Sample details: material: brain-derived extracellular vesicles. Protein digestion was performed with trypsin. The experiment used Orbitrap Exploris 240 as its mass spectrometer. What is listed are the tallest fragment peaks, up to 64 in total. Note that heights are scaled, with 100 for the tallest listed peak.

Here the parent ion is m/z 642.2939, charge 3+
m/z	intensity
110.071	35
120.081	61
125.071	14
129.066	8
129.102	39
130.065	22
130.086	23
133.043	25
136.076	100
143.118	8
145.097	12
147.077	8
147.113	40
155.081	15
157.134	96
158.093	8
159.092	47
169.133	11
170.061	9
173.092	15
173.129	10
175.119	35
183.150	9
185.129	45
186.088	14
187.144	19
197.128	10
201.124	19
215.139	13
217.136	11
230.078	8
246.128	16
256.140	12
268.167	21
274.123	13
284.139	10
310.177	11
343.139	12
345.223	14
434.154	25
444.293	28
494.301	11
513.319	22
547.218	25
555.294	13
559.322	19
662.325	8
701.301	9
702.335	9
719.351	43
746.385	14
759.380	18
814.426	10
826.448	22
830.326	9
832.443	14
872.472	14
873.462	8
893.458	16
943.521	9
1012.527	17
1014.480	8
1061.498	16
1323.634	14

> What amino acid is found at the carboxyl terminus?
Arginine, i.e. R.

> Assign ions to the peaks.
175.119  y(1)+
345.223  y(3)+
444.293  y(4)+
559.322  y(5)+
719.351  y(6)+
832.443  y(7)+
1061.498  y(10)+
274.123  b(2)+
434.154  b(3)+
701.301  b(6)+
158.093  y(1)-NH3+
702.335  y(6)-NH3+
814.426  y(7)-H2O+
133.043  a(1)+
246.128  a(2)+
230.078  int. GGD
268.167  int. LPG
547.218  int. PGYGGD
136.076  immonium Y

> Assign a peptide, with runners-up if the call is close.
C[Carbamidomethyl]LC[Carbamidomethyl]LPGYGGDLC[Carbamidomethyl]DVGLR
Confidence in the match: secure, 99%

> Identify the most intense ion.
Identity of m/z 136.076: immonium Y - the immonium ion of tyrosine.

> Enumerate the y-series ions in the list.
y1, y3, y4, y5, y6, y7 and y10.

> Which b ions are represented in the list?
b2, b3 and b6.